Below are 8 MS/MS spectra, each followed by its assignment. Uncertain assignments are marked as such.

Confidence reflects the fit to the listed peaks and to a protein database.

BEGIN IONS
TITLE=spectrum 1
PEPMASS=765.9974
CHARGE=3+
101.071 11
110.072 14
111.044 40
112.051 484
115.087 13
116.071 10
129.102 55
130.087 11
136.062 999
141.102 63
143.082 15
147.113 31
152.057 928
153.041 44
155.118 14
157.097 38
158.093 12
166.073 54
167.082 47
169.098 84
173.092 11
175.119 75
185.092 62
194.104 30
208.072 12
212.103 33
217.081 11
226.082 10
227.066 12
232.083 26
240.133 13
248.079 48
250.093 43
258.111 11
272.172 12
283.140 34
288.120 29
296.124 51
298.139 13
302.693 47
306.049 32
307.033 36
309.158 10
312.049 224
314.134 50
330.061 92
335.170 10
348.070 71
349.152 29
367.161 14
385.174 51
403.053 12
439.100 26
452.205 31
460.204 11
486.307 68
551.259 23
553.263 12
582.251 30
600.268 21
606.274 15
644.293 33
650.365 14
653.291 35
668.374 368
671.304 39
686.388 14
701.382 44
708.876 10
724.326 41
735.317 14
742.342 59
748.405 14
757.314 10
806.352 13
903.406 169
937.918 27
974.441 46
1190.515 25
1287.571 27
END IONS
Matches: {"AAS[+79.9663]ASETAAPAPSEAPAEQESDK with an M+1 precursor": 0.30, "AASASET[+79.9663]AAPAPSEAPAEQESDK with an M+1 precursor": 0.30, "AASAS[+79.9663]ETAAPAPSEAPAEQESDK with an M+1 precursor": 0.30}
The peaks do not settle the modification site.
Peak annotations (best match): 903.406 is y8+, 742.342 is b9-H3PO4+, 129.102 is y1-H2O+, 974.441 is y9+, 671.304 is b8-H3PO4+, 283.140 is b4-H3PO4+, 212.103 is b3-H3PO4+, 644.293 is y12++, 452.205 is y8++, 147.113 is y1+, 1287.571 is y12+, 1190.515 is y11+, 600.268 is b7-H3PO4+, 143.082 is b2+, 606.274 is y5+, 735.317 is y6+, 115.087 is a2+, 806.352 is y7+, 130.087 is y1-NH3+, 101.071 is imm Q, 460.204 is y4-H2O+

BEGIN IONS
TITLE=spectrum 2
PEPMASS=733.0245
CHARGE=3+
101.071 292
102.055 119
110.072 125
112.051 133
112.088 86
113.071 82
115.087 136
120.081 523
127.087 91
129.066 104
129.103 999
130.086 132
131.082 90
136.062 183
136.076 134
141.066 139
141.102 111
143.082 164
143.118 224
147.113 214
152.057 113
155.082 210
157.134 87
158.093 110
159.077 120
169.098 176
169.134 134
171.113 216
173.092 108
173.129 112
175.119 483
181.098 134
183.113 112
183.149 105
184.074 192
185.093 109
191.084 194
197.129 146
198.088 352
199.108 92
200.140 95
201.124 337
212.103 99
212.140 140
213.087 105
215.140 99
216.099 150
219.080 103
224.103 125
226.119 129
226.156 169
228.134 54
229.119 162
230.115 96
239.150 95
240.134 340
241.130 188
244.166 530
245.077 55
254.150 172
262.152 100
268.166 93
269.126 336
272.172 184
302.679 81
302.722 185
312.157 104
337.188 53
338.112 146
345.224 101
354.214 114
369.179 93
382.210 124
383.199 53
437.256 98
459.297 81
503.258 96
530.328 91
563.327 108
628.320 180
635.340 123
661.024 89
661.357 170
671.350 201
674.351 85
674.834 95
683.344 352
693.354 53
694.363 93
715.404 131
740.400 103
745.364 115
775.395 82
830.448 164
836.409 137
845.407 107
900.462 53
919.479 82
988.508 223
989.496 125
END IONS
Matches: {"AGSALDLT[+79.9663]ATGGLGTDGQASKPK with an M+1 precursor": 0.50, "AGS[+79.9663]ALDLTATGGLGTDGQASKPK with an M+1 precursor": 0.30, "AGSALDLTAT[+79.9663]GGLGTDGQASKPK with an M+1 precursor": 0.15}
The peaks do not settle the modification site.
Peak annotations (best match): 129.103 is y1-H2O+, 244.166 is y2+, 198.088 is b3-H2O+, 269.126 is b4-H2O+, 101.071 is a2+, 988.508 is y10+, 147.113 is y1+, 628.320 is b7+, 226.156 is y2-H2O+, 830.448 is y8+, 216.099 is b3+, 130.086 is y1-NH3+, 715.404 is y7+, 382.210 is b5-H2O+, 129.066 is b2+, 212.103 is int ATG-H2O, 230.115 is int ATG, 694.363 is y15++, 530.328 is y5+, 459.297 is y4+, 228.134 is int GGL

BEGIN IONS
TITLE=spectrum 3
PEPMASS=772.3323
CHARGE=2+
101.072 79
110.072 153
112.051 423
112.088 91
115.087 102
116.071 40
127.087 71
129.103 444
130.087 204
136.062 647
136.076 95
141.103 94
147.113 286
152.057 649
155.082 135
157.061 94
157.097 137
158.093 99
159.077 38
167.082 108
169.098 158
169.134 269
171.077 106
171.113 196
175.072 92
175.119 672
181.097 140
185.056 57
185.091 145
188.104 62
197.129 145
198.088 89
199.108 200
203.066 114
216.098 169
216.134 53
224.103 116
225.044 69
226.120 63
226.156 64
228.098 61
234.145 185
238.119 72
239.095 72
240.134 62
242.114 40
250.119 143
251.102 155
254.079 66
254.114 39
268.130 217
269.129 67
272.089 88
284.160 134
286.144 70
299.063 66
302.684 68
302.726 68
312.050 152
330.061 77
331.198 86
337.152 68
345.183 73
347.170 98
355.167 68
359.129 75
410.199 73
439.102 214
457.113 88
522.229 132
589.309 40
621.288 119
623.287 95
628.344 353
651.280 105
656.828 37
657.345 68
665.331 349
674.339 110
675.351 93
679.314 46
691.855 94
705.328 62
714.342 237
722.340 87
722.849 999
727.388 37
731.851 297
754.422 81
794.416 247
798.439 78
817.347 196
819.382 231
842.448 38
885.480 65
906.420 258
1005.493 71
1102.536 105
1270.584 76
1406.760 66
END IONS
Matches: {"DYSREPS[+79.9663]PALGDR with an M+1 precursor": 0.99}
Peak annotations: 722.849 is precursor-H3PO4++, 175.119 is y1+, 628.344 is y6+, 665.331 is y12-H3PO4++, 794.416 is y8-H3PO4+, 817.347 is b7-H3PO4+, 251.102 is a2+, 522.229 is b4+, 651.280 is b5+, 158.093 is y1-NH3+, 347.170 is y3+, 136.076 is imm Y, 112.088 is imm R-NH3, 1270.584 is b12-H3PO4+, 705.328 is y12-H2O++

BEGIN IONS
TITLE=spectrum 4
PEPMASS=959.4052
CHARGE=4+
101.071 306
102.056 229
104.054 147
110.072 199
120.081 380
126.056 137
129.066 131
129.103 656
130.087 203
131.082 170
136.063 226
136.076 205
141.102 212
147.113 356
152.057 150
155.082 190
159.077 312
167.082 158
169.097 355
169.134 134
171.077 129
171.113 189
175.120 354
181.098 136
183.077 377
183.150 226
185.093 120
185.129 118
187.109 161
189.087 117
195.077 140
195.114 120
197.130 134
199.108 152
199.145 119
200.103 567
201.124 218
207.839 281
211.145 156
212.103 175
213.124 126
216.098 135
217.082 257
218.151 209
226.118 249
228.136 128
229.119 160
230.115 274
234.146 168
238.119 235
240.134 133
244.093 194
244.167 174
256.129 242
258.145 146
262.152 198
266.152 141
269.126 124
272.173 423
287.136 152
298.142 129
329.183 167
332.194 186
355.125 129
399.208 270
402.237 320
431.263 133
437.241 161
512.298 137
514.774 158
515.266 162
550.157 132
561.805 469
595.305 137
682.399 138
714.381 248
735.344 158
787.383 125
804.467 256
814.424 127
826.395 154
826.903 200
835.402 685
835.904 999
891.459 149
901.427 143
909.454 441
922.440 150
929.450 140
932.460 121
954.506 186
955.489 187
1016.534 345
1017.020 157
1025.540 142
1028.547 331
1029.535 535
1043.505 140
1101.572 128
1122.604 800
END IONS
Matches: {"KTQVEDLDNS[+79.9663]SDDES[+79.9663]DIEAGDSSLPAGSQAVIHSR with an M+2 precursor": 0.20, "KTQVEDLDNSS[+79.9663]DDES[+79.9663]DIEAGDSSLPAGSQAVIHSR with an M+2 precursor": 0.15, "KTQVEDLDNS[+79.9663]S[+79.9663]DDESDIEAGDSSLPAGSQAVIHSR with an M+2 precursor": 0.15, "KTQVEDLDNS[+79.9663]SDDESDIEAGDS[+79.9663]SLPAGSQAVIHSR with an M+2 precursor": 0.10}
The peaks do not settle the modification site.
Peak annotations (best match): 1122.604 is y11+, 561.805 is y11++, 175.120 is y1+, 101.071 is imm Q, 399.208 is y3+, 102.056 is imm E, 110.072 is imm H, 262.152 is y2+, 954.506 is y9+, 891.459 is y18++, 1025.540 is y10+, 929.450 is b8+, 1043.505 is b9+, 682.399 is y6+, 512.298 is y4+, 228.136 is y6+++, 814.424 is b7+, 213.124 is b2-NH3+

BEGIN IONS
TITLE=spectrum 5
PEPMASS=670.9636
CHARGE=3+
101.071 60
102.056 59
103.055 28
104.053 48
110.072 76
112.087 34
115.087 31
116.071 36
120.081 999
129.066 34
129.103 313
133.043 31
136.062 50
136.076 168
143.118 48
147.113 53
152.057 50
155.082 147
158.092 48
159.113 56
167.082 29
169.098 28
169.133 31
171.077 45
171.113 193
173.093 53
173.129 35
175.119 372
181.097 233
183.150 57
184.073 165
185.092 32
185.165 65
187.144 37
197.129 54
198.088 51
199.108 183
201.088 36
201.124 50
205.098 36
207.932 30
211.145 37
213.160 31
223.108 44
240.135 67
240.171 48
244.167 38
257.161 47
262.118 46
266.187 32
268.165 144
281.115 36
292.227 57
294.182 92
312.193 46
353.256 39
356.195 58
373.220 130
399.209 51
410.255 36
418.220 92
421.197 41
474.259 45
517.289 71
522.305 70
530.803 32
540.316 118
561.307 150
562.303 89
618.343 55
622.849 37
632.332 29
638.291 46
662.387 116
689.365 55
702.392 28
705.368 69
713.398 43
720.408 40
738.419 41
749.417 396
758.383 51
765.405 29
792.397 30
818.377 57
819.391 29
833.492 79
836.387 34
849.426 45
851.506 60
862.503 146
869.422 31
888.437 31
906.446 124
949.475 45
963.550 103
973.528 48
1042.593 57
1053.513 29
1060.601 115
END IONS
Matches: {"NS[+79.9663]SEKPSFFGGSSTVGWR with an M+1 precursor": 0.50, "NSSEKPS[+79.9663]FFGGSSTVGWR with an M+1 precursor": 0.40, "NSS[+79.9663]EKPSFFGGSSTVGWR with an M+1 precursor": 0.10}
The peaks do not settle the modification site.
Peak annotations (best match): 120.081 is imm F, 175.119 is y1+, 184.073 is b2-H3PO4+, 906.446 is y9+, 418.220 is y3+, 517.289 is y4+, 705.368 is y6+, 102.056 is imm E, 618.343 is y5+, 158.092 is y1-NH3+, 262.118 is int FGG, 849.426 is y8+, 112.087 is imm R-NH3, 888.437 is y9-H2O+, 792.397 is y7+, 1053.513 is y10+

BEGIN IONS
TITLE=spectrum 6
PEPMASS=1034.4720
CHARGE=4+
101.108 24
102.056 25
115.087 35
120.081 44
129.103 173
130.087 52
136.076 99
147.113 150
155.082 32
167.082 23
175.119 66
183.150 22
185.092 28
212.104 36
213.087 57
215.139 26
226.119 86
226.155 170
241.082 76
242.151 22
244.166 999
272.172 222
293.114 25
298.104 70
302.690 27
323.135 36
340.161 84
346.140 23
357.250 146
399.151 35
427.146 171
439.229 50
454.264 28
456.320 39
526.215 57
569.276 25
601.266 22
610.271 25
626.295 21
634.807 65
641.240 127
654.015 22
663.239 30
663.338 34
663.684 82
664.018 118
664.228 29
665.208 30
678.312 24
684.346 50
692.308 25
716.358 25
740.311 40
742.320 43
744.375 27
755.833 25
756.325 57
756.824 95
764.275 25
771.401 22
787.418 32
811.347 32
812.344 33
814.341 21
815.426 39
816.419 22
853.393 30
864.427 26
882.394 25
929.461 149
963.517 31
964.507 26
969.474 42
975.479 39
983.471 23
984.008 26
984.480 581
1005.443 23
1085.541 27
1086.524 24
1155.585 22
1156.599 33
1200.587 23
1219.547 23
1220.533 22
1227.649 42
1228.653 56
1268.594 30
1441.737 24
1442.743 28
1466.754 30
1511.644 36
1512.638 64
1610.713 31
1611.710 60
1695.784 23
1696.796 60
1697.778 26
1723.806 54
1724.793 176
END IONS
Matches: {"VRNPNYANPQNVVPSNSGPGPNGPPPPNAM[+15.9949]MHFNNS[+79.9663]PR with an M+2 precursor": 0.85}
Peak annotations: 272.172 is y2+, 929.461 is b8+, 136.076 is imm Y, 175.119 is y1+, 634.807 is b11++, 684.346 is b12++, 120.081 is b2-NH3++, 742.320 is y20+++, 399.151 is y6-NH3++, 1466.754 is b13+, 744.375 is b6+, 755.833 is y13-H3PO4++, 569.276 is y5-H3PO4+, 626.295 is b11-NH3++

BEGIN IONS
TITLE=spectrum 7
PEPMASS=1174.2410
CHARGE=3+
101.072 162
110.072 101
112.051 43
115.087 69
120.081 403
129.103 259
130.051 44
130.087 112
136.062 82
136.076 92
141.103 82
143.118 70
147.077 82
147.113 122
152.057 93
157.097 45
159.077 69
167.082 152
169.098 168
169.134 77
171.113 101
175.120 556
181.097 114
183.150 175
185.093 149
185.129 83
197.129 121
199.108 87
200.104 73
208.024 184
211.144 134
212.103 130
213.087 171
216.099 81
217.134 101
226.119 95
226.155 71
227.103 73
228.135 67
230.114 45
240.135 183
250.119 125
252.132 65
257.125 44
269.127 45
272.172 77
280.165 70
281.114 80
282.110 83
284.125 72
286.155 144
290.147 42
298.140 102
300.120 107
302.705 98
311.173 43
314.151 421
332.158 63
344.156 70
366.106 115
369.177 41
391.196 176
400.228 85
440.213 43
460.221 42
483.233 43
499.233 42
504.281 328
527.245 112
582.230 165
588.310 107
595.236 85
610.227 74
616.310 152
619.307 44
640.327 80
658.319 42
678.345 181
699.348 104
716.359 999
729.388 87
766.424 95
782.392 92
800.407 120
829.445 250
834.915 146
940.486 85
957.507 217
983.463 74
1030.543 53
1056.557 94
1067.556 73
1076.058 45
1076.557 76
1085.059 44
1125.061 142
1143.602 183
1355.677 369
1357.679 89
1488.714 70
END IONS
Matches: {"TT[+79.9663]PSFGAGVLASQQPLPTSPFPDSVQLPDITDR with an M+1 precursor": 0.40, "TTPSFGAGVLASQQPLPTS[+79.9663]PFPDSVQLPDITDR with an M+1 precursor": 0.30, "T[+79.9663]TPSFGAGVLASQQPLPTSPFPDSVQLPDITDR with an M+1 precursor": 0.10}
The peaks do not settle the modification site.
Peak annotations (best match): 716.359 is y6+, 175.120 is y1+, 120.081 is imm F, 1355.677 is y12+, 504.281 is y4+, 829.445 is y7+, 957.507 is y8+, 1143.602 is y10+, 678.345 is y12++, 391.196 is y3+, 101.072 is imm Q, 185.093 is b2-H3PO4+, 834.915 is y15-H2O++, 800.407 is y14++, 366.106 is int T[+79.9663]PS, 527.245 is int PDSVQ, 300.120 is int PDS, 940.486 is y8-NH3+, 282.110 is int PDS-H2O, 344.156 is int SQQ, 228.135 is int AGV, 619.307 is y5+, 290.147 is y2+, 460.221 is int PSFGA, 369.177 is b4-H3PO4+

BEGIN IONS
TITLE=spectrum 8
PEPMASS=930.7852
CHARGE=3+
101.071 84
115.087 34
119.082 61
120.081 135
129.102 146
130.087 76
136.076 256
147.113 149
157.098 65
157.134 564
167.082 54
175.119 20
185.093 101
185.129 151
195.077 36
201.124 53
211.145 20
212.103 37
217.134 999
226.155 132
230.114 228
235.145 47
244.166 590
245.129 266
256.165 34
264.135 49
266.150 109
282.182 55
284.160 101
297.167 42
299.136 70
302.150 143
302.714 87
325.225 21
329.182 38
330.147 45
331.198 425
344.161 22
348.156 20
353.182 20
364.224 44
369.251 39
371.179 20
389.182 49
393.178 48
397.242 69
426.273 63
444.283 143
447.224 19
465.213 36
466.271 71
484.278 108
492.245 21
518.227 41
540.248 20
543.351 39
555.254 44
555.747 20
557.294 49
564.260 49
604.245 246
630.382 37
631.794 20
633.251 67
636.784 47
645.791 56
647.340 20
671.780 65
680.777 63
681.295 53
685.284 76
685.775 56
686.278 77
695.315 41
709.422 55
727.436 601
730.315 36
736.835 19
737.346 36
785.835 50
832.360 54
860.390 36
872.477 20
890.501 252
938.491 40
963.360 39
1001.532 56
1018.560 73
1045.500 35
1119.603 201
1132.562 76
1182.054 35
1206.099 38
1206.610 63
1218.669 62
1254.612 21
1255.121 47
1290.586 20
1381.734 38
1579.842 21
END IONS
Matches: {"ALPFGSEDARS[+79.9663]PTYVTQYPSVLSPK": 0.80, "ALPFGS[+79.9663]EDARSPTYVTQYPSVLSPK": 0.15}
The peaks do not settle the modification site.
Peak annotations (best match): 217.134 is int PF-CO, 727.436 is y7+, 244.166 is y2+, 157.134 is a2+, 331.198 is y3+, 245.129 is int PF, 136.076 is imm Y, 890.501 is y8+, 230.114 is int TQ, 1119.603 is y10+, 185.129 is b2+, 147.113 is y1+, 129.102 is y1-H2O+, 302.150 is int PFG, 444.283 is y4+, 120.081 is imm F, 226.155 is y2-H2O+, 266.150 is int PSV-H2O, 484.278 is int PSVLS, 284.160 is int PSV, 185.093 is int PS, 101.071 is imm Q, 130.087 is y1-NH3+, 1132.562 is y21-H3PO4++, 1018.560 is y9+, 397.242 is int PSVL, 633.251 is int PFGSED, 157.098 is y3-H2O++, 426.273 is y4-H2O+, 1206.610 is y22-H3PO4++ 13C, 1218.669 is y11+, 1001.532 is y9-NH3+, 709.422 is y7-H2O+, 282.182 is b3+, 167.082 is int PS-H2O, 201.124 is int VT, 389.182 is int QYP, 393.178 is int TQY, 330.147 is int YPS-H2O, 364.224 is y7++, 518.227 is int PFGSE, 543.351 is y5+, 329.182 is int VTQ, 1206.099 is y22-H3PO4++, 1381.734 is y12+, 630.382 is y6+, 212.103 is int TQ-H2O, 1579.842 is y14+, 492.245 is int YVTQ, 348.156 is int YPS, 211.145 is int LP, 447.224 is int YPSV

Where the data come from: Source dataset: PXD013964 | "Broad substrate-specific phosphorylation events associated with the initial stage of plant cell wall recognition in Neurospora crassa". organism=Neurospora crassa. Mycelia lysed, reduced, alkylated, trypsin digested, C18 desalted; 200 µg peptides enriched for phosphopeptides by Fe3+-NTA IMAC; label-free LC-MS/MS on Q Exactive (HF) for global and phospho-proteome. Cleavage enzyme: trypsin.